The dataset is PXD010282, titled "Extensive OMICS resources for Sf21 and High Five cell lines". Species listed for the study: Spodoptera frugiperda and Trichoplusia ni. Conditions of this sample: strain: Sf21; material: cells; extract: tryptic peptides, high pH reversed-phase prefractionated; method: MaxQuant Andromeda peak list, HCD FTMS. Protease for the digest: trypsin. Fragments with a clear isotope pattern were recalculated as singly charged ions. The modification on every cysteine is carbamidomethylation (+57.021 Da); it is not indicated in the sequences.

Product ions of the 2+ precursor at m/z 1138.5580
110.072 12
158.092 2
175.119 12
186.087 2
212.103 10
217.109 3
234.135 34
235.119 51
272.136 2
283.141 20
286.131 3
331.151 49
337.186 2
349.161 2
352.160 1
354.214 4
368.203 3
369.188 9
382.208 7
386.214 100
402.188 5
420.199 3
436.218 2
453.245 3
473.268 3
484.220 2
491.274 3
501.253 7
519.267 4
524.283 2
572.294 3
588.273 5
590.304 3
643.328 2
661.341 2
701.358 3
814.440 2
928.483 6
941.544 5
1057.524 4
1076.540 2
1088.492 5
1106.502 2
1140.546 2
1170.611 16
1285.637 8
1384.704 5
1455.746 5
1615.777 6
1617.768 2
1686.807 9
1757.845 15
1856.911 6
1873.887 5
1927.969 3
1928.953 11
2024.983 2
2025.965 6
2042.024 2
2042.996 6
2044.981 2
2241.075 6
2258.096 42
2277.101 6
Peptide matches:
1. HPNAVAACAVDLENLISDPNR, 99%
Modifications: only the fixed ones
Formula: C95H154N30O33S
Monoisotopic mass: 2275.1015 Da
Backbone bonds with an ion: 17 of 20
Fragment matches: 175.119 [y1], 386.214 [y3], 588.273 [y5], 701.358 [y6], 814.440 [y7], 928.483 [y8], 1057.524 [y9], 1170.611 [y10], 1285.637 [y11], 643.328 [y11 2+], 1384.704 [y12], 1455.746 [y13], 1615.777 [y14], 1686.807 [y15], 1757.845 [y16], 1856.911 [y17], 1927.969 [y18], 235.119 [b2], 349.161 [b3], 420.199 [b4], 519.267 [b5], 590.304 [b6], 661.341 [b7], 1106.502 [b11], 158.092 [y1-NH3], 272.136 [y2-NH3], 368.203 [y3-H2O], 369.188 [y3-NH3], 484.220 [y4-NH3], 2024.983 [y19-NH3], 217.109 [b2-H2O], 331.151 [b3-H2O], 402.188 [b4-H2O], 501.253 [b5-H2O], 572.294 [b6-H2O], 1088.492 [b11-H2O], 1873.887 [b18-NH3], 491.274 [a5], 186.087 [NA internal], 212.103 [PN internal], 283.141 [PNA internal], 382.208 [PNAV internal], 453.245 [PNAVA internal], 524.283 [PNAVAA internal], 110.072 [imm. H]